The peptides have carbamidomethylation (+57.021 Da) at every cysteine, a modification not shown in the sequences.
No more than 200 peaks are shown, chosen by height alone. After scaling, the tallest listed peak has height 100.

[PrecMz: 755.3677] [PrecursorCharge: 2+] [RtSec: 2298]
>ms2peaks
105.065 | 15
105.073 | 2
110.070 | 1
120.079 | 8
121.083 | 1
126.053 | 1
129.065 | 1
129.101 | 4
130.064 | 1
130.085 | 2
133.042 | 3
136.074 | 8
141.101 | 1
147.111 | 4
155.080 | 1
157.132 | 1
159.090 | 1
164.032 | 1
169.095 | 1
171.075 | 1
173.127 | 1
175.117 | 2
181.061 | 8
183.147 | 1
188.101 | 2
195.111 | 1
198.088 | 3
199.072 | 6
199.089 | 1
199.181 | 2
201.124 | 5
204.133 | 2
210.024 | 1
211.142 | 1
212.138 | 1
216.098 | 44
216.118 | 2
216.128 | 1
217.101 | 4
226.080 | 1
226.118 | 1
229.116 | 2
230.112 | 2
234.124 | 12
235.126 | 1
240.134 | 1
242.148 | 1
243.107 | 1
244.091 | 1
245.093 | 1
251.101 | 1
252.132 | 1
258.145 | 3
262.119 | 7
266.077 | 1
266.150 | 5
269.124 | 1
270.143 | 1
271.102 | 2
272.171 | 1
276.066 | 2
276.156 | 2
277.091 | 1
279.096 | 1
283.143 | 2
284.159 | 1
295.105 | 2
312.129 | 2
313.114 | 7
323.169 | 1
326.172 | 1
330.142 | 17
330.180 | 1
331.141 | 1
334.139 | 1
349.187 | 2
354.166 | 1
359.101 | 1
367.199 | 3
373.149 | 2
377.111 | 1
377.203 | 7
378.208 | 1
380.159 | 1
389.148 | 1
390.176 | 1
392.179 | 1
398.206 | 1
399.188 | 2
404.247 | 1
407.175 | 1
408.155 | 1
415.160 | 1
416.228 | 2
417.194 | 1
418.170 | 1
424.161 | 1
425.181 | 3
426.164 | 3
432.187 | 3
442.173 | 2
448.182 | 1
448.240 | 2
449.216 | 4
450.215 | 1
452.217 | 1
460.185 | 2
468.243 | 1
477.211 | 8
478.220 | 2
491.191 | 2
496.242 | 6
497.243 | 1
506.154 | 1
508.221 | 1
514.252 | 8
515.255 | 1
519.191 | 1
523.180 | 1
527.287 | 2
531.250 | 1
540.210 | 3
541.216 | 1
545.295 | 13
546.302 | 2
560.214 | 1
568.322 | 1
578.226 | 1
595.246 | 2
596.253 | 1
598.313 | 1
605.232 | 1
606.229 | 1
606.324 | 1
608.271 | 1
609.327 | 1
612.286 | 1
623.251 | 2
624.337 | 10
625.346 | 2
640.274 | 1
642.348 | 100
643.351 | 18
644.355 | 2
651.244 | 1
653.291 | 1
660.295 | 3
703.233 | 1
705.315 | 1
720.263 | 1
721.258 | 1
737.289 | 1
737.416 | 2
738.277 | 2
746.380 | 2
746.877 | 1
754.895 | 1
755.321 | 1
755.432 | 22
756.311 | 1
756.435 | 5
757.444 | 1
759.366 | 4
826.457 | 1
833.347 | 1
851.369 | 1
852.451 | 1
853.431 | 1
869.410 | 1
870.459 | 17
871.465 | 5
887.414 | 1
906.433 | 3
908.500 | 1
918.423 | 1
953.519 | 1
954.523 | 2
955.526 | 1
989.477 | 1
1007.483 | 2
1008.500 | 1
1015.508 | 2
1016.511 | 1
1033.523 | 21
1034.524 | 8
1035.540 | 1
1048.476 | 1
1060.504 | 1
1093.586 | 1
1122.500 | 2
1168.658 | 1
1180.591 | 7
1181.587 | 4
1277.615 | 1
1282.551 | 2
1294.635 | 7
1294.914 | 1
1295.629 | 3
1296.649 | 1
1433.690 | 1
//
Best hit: SQNFYDLPPATEK (0.99)
Modifications: none | Chemical formula: C68H100N16O23 | Theoretical neutral mass: 1508.7147 Da | Precursor mass error: +4.1 ppm | Intensity explained: 66% | Bonds covered: 10 of 12 | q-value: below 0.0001 | Protein: Protein-lysine N-methyltransferase EFM5 (EFM5, A0A9N8RAT5) | Position in protein: 350-362
Fragment matches: 147.111: y_1+, 276.156: y_2+, 377.203: y_3+, 448.240: y_4+, 545.295: y_5+, 642.348: y_6+, 870.459: y_8+, 1033.523: y_9+, 1180.591: y_10+, 1294.635: y_11+, 216.098: b_2+, 330.142: b_3+, 477.211: b_4+, 640.274: b_5+, 130.085: y_1-NH3+, 258.145: y_2-H2O+, 527.287: y_5-H2O+, 624.337: y_6-H2O+, 737.416: y_7-H2O+, 852.451: y_8-H2O+, 853.431: y_8-NH3+, 1015.508: y_9-H2O+, 1277.615: y_11-NH3+, 198.088: b_2-H2O+, 199.072: b_2-NH3+, 312.129: b_3-H2O+, 313.114: b_3-NH3+, 460.185: b_4-NH3+, 623.251: b_5-NH3+, 737.289: b_6-H2O+, 738.277: b_6-NH3+, 188.101: a_2+, 449.216: a_4+, 234.124: internal-NF-CO, 251.101: internal-YD-CO, 262.119: internal-NF, 266.150: internal-PPA, 279.096: internal-YD, 326.172: internal-DLP, 367.199: internal-PPAT, 390.176: internal-QNF, 399.188: internal-PATE, 425.181: internal-NFY, 426.164: internal-FYD, 496.242: internal-PPATE, 540.210: internal-NFYD, 120.079: immonium F, 136.074: immonium Y, 121.083: immonium F isotope, 199.089: b_2-H2O+ isotope, 217.101: b_2+ isotope, 235.126: internal-NF-CO isotope, 378.208: y_3+ isotope, 450.215: a_4+ isotope, 497.243: internal-PPATE isotope, 541.216: internal-NFYD isotope, 546.302: y_5+ isotope, 625.346: y_6-H2O+ isotope, 643.351: y_6+ isotope, 644.355: y_6+ 2nd isotope, 871.465: y_8+ isotope, 1016.511: y_9-H2O+ isotope, 1034.524: y_9+ isotope, 1181.587: y_10+ isotope, 1295.629: y_11+ isotope

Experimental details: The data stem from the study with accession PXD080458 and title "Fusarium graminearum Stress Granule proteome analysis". In terms of species, the sample is from Fusarium graminearum. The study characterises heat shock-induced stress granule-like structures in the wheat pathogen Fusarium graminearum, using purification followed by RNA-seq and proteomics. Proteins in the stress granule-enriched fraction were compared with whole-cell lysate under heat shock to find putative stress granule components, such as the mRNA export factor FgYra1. Sample conditions: extract: stress granule-enriched fraction. Proteolysis: trypsin. Recorded on Q Exactive.